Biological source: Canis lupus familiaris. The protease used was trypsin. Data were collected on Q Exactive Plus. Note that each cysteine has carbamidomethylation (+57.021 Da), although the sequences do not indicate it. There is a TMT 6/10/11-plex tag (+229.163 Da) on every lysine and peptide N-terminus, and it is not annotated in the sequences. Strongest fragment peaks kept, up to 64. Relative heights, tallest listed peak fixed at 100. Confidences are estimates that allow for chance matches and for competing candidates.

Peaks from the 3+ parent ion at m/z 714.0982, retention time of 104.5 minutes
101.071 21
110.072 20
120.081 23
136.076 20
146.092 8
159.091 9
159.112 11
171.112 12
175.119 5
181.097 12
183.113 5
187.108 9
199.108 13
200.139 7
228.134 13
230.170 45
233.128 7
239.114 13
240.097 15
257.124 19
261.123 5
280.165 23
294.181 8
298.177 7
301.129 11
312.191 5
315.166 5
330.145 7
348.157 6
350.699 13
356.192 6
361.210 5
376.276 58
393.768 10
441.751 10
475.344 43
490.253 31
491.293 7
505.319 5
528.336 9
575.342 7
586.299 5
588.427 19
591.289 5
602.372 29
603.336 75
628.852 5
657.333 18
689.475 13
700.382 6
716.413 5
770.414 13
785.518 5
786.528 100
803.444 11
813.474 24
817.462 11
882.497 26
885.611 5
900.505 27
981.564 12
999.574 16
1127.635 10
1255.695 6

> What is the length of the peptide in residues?
It has 15 residues.

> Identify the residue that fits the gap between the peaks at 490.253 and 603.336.
The interval measures 113.083 and matches leucine or isoleucine (L/I), residue mass 113.084.

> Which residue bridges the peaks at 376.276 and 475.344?
The gap amounts to 99.068; the matching residue is valine (V) at residue mass 99.068.

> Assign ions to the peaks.
376.276 = y1, 475.344 = y2, 588.427 = y3, 689.475 = y4, 786.528 = y5, 393.768 = y5++, 361.210 = b1, 490.253 = b2, 603.336 = b3, 813.474 = b5, 900.505 = b6, 999.574 = b7, 1127.635 = b8, 1255.695 = b9, 882.497 = b6-H2O, 981.564 = b7-H2O, 575.342 = a3, 159.112 = SV-CO internal, 171.112 = PT-CO internal, 181.097 = PT-H2O internal, 187.108 = SV internal, 199.108 = PT internal, 200.139 = VQ-CO internal, 228.134 = VQ internal, 257.124 = QQ internal, 280.165 = PLS-H2O internal, 294.181 = PTI-H2O internal, 298.177 = PLS internal, 312.191 = PTI internal, 315.166 = SVQ internal, 356.192 = VQQ internal, 101.071 = imm. Q, 230.170 = intact tag

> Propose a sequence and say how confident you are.
MEIPLSVQQVPTIVK
ID confidence: very strong, 99%
Close rivals: none

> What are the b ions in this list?
b1, b2, b3, b5, b6, b7, b8 and b9.

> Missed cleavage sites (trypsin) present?
The peptide contains none.

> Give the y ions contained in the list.
y1, y2, y3, y4 and y5.

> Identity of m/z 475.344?
Identity of m/z 475.344: y2 - the last 2 residues (VK), charge 1+.